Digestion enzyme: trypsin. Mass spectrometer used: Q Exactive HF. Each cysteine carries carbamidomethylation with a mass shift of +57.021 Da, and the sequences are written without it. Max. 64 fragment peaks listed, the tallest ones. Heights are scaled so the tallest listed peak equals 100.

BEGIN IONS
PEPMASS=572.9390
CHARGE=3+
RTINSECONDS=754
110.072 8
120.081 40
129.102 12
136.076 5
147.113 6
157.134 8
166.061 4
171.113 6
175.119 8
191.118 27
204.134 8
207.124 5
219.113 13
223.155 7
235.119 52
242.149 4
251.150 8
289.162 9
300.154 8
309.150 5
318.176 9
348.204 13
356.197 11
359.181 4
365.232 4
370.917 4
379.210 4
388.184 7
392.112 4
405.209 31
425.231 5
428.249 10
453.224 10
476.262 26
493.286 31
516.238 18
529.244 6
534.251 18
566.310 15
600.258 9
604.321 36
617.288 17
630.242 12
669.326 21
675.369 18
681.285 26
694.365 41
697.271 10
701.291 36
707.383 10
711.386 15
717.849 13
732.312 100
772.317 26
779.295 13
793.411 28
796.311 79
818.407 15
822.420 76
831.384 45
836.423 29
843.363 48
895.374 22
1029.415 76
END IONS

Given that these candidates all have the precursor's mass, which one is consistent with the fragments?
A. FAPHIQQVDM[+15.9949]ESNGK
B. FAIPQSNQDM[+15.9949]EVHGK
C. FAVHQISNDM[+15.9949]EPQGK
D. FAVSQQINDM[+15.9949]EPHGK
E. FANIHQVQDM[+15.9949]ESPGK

Answer A: FAPHIQQVDM[+15.9949]ESNGK. In terms of matched b and y ions, the counts are 13 for A, 3 for B, 4 for C, 5 for D and 3 for E.

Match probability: 0.99
Marked peaks: [(147.113, "y1 +K"), (204.134, "y2 +G"), (318.176, "y3 +N"), (405.209, "y4 +S"), (534.251, "y5 +E"), (681.285, "y6 +M[+15.9949]"), (796.311, "y7 +D"), (895.374, "y8 +V"), (219.113, "b2 +FA"), (453.224, "b4 +PH"), (566.310, "b5 +I"), (694.365, "b6 +Q"), (822.420, "b7 +Q"), (129.102, "y1-18"), (388.184, "y4-17"), (516.238, "y5-18"), (617.288, "y6-64"), (732.312, "y7-64"), (779.295, "y7-17"), (831.384, "y8-64"), (191.118, "a2"), (425.231, "a4"), (348.204, "internal-PHI"), (379.210, "internal-HIQ"), (392.112, "internal-DM[+15.9949]E"), (476.262, "internal-PHIQ"), (604.321, "internal-PHIQQ"), (110.072, "immonium H"), (120.081, "immonium F")]